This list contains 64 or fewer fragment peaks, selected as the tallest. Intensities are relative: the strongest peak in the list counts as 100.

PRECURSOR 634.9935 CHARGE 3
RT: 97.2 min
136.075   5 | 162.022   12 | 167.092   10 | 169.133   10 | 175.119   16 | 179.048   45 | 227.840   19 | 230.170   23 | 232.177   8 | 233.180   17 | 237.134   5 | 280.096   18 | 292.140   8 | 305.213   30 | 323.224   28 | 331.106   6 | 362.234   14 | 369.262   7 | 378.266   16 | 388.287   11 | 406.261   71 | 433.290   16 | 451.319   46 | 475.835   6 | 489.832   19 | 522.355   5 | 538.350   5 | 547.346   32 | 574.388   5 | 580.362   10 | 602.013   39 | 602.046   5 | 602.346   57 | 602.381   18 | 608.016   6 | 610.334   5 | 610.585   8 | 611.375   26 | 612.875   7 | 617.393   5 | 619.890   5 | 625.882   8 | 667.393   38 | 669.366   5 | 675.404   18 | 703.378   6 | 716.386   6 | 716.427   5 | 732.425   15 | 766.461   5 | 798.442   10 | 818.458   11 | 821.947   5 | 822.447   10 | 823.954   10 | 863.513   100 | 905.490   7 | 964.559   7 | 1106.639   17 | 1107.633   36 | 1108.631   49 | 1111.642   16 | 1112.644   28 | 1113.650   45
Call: [TMTpro]-K[TMTpro]QIDQQNC[Carbamidomethyl]TC[Carbamidomethyl] (99%)
Monoisotopic mass: 1901.9585 Da | Matched intensity: 19% | Cleavages seen: 9 of 9 | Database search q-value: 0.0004 | Protein match: Kelch-like ECH-associated protein 1 (KEAP1, Q14145) | Order not shown by the fragments: none
Annotated peaks:
* 179.05 = y1
* 280.10 = y2
* 305.21 = whole tag
* 369.26 = b1^2
* 433.29 = b2^2
* 489.83 = b3^2
* 547.35 = b4^2
* 611.38 = b5^2
* 675.40 = b6^2
* 732.43 = b7^2

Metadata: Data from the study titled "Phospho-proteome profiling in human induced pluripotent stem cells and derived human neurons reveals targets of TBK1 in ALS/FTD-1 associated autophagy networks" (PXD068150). Sampled organism(s): Homo sapiens. Sample details: method: TMTpro 18-plex, Orbitrap HCD MS2. The peptides result from digestion with trypsin. These are HCD spectra.